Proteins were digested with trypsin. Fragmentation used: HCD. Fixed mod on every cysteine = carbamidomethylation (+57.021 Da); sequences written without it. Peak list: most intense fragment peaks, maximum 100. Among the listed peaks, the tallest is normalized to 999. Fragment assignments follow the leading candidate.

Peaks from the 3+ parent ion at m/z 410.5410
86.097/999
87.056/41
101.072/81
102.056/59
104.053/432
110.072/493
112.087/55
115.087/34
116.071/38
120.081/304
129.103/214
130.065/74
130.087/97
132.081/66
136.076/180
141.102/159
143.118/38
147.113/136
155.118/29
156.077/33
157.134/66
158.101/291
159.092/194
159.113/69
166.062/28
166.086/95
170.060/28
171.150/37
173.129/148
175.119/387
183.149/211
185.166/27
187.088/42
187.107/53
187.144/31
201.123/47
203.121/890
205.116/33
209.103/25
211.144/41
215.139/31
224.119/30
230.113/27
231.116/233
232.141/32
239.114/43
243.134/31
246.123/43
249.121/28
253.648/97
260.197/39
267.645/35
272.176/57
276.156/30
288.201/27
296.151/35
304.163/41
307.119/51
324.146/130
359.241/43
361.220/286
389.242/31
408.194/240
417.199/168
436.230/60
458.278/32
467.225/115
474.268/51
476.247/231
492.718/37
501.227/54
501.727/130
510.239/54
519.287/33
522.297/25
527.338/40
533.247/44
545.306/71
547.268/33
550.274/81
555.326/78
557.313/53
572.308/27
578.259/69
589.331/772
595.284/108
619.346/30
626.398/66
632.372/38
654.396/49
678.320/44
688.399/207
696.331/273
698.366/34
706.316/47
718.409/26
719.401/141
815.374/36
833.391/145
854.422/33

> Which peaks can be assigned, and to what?
175.119 is y1, 304.163 is y2, 467.225 is y3, 595.284 is y4, 696.331 is y5, 833.391 is y6, 417.199 is y6++, 510.239 is y7++, 211.144 is b2, 267.645 is b4++, 578.259 is y4-NH3, 678.320 is y5-H2O, 815.374 is y6-H2O, 408.194 is y6-H2O++, 501.727 is y7-NH3++, 183.149 is a2, 86.097 is Imm-L/I, 101.072 is Imm-Q, 102.056 is Imm-E, 110.072 is Imm-H, 112.087 is Imm-R-NH3, 136.076 is Imm-Y, 159.092 is Imm-W

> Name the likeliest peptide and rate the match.
PLWHTQYER
Confidence: 99%

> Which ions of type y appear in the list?
y1, y2, y3, y4, y5, y6 and y7.